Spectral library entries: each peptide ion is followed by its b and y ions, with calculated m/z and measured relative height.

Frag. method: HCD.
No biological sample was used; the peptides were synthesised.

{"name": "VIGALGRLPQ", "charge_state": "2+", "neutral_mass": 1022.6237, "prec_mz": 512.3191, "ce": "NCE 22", "peakList": [[147.076, 7, "y1"], [213.160, 36, "b2"], [244.129, 13, "y2"], [270.181, 7, "b3"], [341.218, 18, "b4"], [342.214, 3, "y6++"], [357.213, 1, "y3"], [390.758, 1, "b8++"], [406.243, 4, "y8++"], [439.285, 2, "b9++"], [454.302, 11, "b5"], [462.785, 7, "y9++"], [513.314, 2, "y4"], [570.336, 33, "y5"], [667.425, 2, "b7"], [683.420, 25, "y6"], [754.457, 6, "y7"], [780.509, 16, "b8"], [811.478, 100, "y8"], [924.562, 3, "y9"]]}

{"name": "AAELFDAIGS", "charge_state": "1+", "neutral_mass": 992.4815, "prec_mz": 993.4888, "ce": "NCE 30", "peakList": [[143.081, 32, "b2"], [272.124, 100, "b3"], [276.155, 4, "y3"], [347.193, 1, "y4"], [385.208, 66, "b4"], [462.219, 1, "y5"], [532.277, 28, "b5"], [609.288, 2, "y6"], [647.304, 47, "b6"], [718.341, 61, "b7"], [831.425, 5, "b8"]]}

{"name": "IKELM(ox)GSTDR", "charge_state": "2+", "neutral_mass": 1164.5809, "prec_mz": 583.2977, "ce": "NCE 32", "peakList": [[175.119, 21, "y1"], [242.186, 29, "b2"], [268.127, 2, "y5++"], [290.146, 1, "y2"], [371.229, 26, "b3"], [391.194, 3, "y3"], [398.187, 2, "y7++"], [478.226, 3, "y4"], [484.313, 4, "b4"], [526.756, 100, "y9++"], [535.247, 35, "y5"], [631.348, 4, "b5"], [682.282, 26, "y6"], [795.367, 34, "y7"], [924.409, 81, "y8"], [991.477, 3, "b9"], [1052.504, 4, "y9"]]}

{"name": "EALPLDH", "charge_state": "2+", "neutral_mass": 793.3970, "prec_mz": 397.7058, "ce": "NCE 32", "peakList": [[156.077, 79, "y1"], [201.087, 29, "b2"], [241.124, 67, "y4++"], [271.104, 90, "y2"], [297.666, 2, "y5++"], [384.188, 41, "y3"], [481.241, 100, "y4"], [594.325, 8, "y5"]]}

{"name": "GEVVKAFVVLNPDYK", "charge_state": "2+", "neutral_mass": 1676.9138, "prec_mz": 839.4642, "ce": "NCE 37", "peakList": [[147.113, 16, "y1"], [187.071, 55, "b2"], [286.140, 94, "b3"], [310.176, 73, "y2"], [385.208, 16, "b4"], [425.203, 9, "y3"], [474.263, 5, "y8++"], [513.303, 3, "b5"], [522.256, 100, "y4"], [584.340, 22, "b6"], [627.366, 1, "b12++"], [636.299, 30, "y5"], [647.364, 2, "y11++"], [731.409, 10, "b7"], [749.383, 20, "y6"], [830.477, 14, "b8"], [848.451, 19, "y7"], [929.545, 10, "b9"], [947.520, 12, "y8"], [1042.630, 3, "b10"], [1094.588, 15, "y9"], [1156.672, 1, "b11"], [1165.625, 15, "y10"], [1293.720, 7, "y11"], [1392.789, 1, "y12"]]}

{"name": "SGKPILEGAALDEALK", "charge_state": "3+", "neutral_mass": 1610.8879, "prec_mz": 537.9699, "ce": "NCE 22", "peakList": [[145.061, 2, "b2"], [147.113, 11, "y1"], [260.197, 5, "y2"], [273.156, 6, "b3"], [298.692, 10, "b6++"], [331.234, 3, "y3"], [344.697, 16, "y6++"], [363.213, 35, "b7++"], [380.216, 35, "y7++"], [391.724, 53, "b8++"], [415.735, 13, "y8++"], [427.243, 75, "b9++"], [444.245, 22, "y9++"], [460.277, 9, "y4"], [462.761, 38, "b10++"], [483.293, 23, "b5"], [508.767, 10, "y10++"], [519.303, 7, "b11++"], [565.309, 3, "y11++"], [575.304, 78, "y5"], [576.817, 3, "b12++"], [596.377, 41, "b6"], [641.338, 2, "b13++"], [670.377, 4, "y13++"], [676.856, 4, "b14++"], [688.388, 100, "y6"], [725.419, 33, "b7"], [733.398, 3, "b15++"], [734.424, 3, "y14++"], [759.425, 88, "y7"], [762.935, 2, "y15++"], [782.441, 37, "b8"], [830.462, 13, "y8"], [853.478, 28, "b9"], [887.483, 41, "y9"], [924.515, 18, "b10"], [1016.526, 7, "y10"]]}

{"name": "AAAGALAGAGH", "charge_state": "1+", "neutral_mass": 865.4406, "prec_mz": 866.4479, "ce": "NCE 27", "peakList": [[156.077, 15, "y1"], [213.098, 23, "y2"], [271.140, 8, "b4"], [284.135, 21, "y3"], [341.157, 100, "y4"], [342.177, 27, "b5"], [412.194, 79, "y5"], [455.261, 35, "b6"], [525.278, 35, "y6"], [526.298, 22, "b7"], [583.320, 38, "b8"], [596.315, 8, "y7"], [653.337, 22, "y8"], [654.357, 38, "b9"], [711.378, 33, "b10"], [724.374, 25, "y9"], [795.411, 3, "y10"]]}